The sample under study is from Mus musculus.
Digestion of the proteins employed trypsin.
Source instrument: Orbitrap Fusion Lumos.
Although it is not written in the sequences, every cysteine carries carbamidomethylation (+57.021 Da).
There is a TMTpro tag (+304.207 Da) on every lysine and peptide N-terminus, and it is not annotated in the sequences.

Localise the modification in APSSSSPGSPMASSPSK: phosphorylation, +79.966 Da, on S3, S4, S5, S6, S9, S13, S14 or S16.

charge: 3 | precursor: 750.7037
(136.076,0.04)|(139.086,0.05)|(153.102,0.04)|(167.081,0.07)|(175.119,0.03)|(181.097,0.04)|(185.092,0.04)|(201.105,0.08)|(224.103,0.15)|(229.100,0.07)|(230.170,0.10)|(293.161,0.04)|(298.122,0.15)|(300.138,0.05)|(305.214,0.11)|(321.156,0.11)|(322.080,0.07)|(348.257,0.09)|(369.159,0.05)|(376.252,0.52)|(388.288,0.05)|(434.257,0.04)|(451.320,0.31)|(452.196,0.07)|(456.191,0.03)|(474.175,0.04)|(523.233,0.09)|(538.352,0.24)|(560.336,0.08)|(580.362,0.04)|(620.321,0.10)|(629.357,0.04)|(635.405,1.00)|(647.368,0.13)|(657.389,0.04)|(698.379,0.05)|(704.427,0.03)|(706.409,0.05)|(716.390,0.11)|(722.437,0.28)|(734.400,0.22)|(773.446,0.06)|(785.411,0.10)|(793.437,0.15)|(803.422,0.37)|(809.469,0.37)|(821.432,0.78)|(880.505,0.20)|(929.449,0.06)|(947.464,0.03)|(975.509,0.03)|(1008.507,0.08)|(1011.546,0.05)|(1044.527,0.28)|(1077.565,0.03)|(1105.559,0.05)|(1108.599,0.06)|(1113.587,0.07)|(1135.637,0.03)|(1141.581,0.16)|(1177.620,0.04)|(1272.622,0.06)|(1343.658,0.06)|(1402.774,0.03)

Take b6 at 821.432 and b8 at 975.509: this evidence fits S9 and not S6. Supporting ion data: b5 at 734.400, b6 at 821.432 and b8 at 975.509. Fit: S9, not S5. ion(s): y5 at 809.469, y6 at 880.505 and y8 at 1108.599 | fits: S9 | does not fit: S13. The modification is located at S9, i.e. APSSSSPGS(ph)PMASSPSK.

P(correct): 0.99
Identified fragments:
| m/z | ion |
|---|---|
| 451.320 | y1 +K |
| 538.352 | y2 +S |
| 635.405 | y3 +P |
| 722.437 | y4 +S |
| 809.469 | y5 +S |
| 880.505 | y6 +A |
| 1011.546 | y7 +M |
| 1108.599 | y8 +P |
| 376.252 | b1 +A |
| 560.336 | b3 +PS |
| 647.368 | b4 +S |
| 734.400 | b5 +S |
| 821.432 | b6 +S |
| 975.509 | b8 +PG |
| 704.427 | y4-18 |
| 1177.620 | y9-98 |
| 629.357 | b4-18 |
| 716.390 | b5-18 |
| 803.422 | b6-18 |
| 1044.527 | b9-98 |
| 1141.581 | b10-98 |
| 1272.622 | b11-98 |
| 1343.658 | b12-98 |
| 348.257 | a1 |
| 706.409 | a5 |
| 793.437 | a6 |
| 167.081 | int PS-18 |
| 185.092 | int PS |
| 201.105 | int PM-28 |
| 229.100 | int PM |
| 300.138 | int PMA |
| 322.080 | int PGS(ph) |
| 305.214 | tag ion |